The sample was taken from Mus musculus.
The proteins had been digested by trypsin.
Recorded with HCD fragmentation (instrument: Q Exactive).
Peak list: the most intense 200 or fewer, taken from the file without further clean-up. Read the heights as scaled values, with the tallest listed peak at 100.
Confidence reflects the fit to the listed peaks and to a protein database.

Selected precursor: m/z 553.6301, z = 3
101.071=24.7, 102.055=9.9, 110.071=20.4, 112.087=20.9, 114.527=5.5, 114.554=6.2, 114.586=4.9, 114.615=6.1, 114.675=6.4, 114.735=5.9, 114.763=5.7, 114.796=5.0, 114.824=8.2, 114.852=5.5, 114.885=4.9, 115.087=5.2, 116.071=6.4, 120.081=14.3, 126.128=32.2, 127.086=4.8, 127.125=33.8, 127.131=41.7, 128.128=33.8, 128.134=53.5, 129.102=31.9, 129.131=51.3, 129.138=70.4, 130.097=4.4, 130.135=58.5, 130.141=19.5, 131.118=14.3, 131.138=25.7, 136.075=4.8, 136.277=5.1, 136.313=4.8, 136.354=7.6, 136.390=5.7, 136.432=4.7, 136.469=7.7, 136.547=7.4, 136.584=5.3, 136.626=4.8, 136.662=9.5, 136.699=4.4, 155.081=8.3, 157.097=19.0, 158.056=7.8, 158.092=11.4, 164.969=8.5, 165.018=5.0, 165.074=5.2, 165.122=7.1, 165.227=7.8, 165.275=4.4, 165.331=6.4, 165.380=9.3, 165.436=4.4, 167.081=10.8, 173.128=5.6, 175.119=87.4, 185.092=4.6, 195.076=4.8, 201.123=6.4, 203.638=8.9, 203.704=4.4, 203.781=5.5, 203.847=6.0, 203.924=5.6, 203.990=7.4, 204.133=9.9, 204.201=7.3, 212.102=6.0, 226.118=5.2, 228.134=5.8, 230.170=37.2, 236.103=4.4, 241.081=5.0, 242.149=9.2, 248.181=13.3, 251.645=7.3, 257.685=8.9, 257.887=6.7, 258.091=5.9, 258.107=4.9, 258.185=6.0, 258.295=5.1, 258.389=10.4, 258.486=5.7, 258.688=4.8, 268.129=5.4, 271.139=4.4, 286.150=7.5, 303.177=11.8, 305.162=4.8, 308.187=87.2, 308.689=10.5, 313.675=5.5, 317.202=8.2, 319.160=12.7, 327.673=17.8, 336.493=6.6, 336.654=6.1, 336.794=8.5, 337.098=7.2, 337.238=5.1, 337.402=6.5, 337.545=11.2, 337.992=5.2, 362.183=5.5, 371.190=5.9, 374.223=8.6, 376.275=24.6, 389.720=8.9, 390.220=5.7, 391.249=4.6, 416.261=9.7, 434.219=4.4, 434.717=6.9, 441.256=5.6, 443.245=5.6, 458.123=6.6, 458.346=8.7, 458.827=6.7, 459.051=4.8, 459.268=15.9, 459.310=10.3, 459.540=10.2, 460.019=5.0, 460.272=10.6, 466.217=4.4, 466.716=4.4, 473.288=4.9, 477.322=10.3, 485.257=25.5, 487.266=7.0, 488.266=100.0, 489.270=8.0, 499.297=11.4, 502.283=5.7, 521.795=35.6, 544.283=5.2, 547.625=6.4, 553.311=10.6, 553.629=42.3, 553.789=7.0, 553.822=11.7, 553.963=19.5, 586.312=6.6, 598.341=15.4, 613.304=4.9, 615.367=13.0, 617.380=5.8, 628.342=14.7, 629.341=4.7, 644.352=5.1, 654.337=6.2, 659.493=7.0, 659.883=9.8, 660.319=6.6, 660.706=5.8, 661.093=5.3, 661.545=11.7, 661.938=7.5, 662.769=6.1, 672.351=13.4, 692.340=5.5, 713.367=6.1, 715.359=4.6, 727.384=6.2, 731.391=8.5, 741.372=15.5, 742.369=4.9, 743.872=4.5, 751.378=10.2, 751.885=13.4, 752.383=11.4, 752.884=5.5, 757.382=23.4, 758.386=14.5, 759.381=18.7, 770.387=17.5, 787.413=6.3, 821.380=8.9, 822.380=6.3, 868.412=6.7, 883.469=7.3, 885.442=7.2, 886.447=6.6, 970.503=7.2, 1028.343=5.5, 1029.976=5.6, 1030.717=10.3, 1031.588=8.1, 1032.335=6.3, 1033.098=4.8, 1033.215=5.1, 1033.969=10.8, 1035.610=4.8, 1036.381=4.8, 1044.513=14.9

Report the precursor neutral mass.
The m/z less the proton mass (1.00728), all multiplied by 3, is 1657.868 Da.

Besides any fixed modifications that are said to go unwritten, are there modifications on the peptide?
Yep: a TMT 6/10/11-plex tag on the N-terminus.

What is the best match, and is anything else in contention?
(tmt)-SGNPSSLGDIGNRR (prob. 99%)

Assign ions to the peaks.
175.119 → y1
502.283 → y4
251.645 → y4^2
615.367 → y5
308.187 → y5^2
787.413 → y7
586.312 → y11^2
317.202 → b1
374.223 → b2
488.266 → b3
672.351 → b5
759.381 → b6
1044.513 → b9
158.092 → y1-17
485.257 → y4-17
598.341 → y5-17
713.367 → y6-17
770.387 → y7-17
883.469 → y8-17
970.503 → y9-17
654.337 → b5-18
741.372 → b6-18
644.352 → a5
731.391 → a6
547.625 → prec-18^3
553.629 → prec^3
441.256 → int(IGNR)
112.087 → imm. R-17
230.170 → intact tag
126.128 → tag reporter
127.125 → tag reporter
127.131 → tag reporter
128.128 → tag reporter
128.134 → tag reporter
129.131 → tag reporter
129.138 → tag reporter
130.135 → tag reporter
130.141 → tag reporter
131.138 → tag reporter
308.689 → y5^2 13C
489.270 → b3 13C
553.963 → prec^3 13C
742.369 → b6-18 13C

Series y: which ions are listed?
y1, y4, y5, y7 and y11.